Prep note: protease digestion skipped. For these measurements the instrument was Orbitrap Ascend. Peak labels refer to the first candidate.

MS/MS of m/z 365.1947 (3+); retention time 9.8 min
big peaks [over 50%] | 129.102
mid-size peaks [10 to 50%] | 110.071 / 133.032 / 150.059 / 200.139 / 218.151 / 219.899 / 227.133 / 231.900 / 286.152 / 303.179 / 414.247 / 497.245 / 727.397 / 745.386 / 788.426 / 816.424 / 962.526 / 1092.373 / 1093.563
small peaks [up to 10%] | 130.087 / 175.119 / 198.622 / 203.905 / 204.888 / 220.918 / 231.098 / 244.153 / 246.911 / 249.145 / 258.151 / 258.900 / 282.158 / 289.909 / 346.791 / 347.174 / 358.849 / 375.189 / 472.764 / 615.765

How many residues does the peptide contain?
A total of 9 residues.

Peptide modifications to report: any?
Negative.

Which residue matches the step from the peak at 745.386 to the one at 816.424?
A gap of 71.038 fits alanine (A), residue mass 71.037.

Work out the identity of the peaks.
y_1 +M 150.059, b_2 +RE 286.152, b_3 +K 414.247, b_4²⁺ +T 258.151, b_6 +TE 745.386, b_7 +A 816.424, b_8²⁺ +K 472.764, b_3-H2O²⁺ 198.622, b_4-H2O²⁺ 249.145, a_7 788.426, p 1093.563

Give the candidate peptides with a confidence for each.
REKTTEAKM (99%)